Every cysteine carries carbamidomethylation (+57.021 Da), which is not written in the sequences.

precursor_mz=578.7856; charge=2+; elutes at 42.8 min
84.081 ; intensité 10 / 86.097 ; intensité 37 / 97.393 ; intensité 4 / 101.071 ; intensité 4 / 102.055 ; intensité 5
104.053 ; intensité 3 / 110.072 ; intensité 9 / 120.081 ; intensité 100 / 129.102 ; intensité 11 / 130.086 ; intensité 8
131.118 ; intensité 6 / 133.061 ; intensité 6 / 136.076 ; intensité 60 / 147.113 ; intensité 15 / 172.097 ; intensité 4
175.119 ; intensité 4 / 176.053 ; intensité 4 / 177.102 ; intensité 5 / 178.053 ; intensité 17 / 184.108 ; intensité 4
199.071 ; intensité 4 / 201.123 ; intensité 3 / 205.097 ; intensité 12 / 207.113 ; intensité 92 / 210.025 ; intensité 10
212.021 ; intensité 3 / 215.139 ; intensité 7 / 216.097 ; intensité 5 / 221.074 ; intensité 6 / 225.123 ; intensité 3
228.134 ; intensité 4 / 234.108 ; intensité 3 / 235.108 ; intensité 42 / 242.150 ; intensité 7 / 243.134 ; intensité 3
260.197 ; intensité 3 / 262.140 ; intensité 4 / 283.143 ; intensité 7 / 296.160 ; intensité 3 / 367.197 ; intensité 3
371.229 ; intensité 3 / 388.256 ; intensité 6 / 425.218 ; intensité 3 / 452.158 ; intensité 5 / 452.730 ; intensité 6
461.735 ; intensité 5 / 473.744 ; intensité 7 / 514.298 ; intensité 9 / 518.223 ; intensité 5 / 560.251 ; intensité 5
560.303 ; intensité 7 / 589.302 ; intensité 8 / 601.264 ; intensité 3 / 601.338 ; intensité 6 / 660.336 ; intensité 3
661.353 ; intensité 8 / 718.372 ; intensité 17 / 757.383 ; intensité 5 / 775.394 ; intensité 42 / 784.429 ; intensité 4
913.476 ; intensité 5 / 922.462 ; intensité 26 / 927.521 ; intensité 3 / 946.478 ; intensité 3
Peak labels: 147.113 (y1) | 260.197 (y2) | 388.256 (y3) | 560.303 (y5) | 661.353 (y6) | 718.372 (y7) | 775.394 (y8) | 922.462 (y9) | 461.735 (y9 2+) | 235.108 (b2) | 129.102 (y1-H2O) | 130.086 (y1-NH3) | 371.229 (y3-NH3) | 757.383 (y8-H2O) | 452.730 (y9-H2O 2+) | 207.113 (a2) | 177.102 (internal FG-CO) | 205.097 (internal FG) | 216.097 (internal GGT) | 242.150 (internal QL) | 84.081 (immonium K-NH3) | 86.097 (immonium L/I) | 101.071 (immonium Q) | 120.081 (immonium F) | 136.076 (immonium Y)
Likeliest peptide: AYFGGTGDQLK (almost certain)
Formula: C52H77N13O17
Calculated monoisotopic mass: 1155.5560 Da
Precursor error: +0.5 ppm
Intensity explained: 73%
Bond coverage: 8 of 10
Protein's organism: Porites lobata
Cleavage: one end was not made by the enzyme
Order not fixed by the main ion series: A1-Y2, G7-D8

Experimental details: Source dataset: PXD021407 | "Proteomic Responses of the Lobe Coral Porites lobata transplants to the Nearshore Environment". The biological source of the sample is Porites lobata. The sample: material: coral fragment; extract: host S9 post-mitochondrial protein fraction, tryptic digest. Digested with trypsin. Peptides were fragmented with HCD and the spectra were recorded on Q Exactive.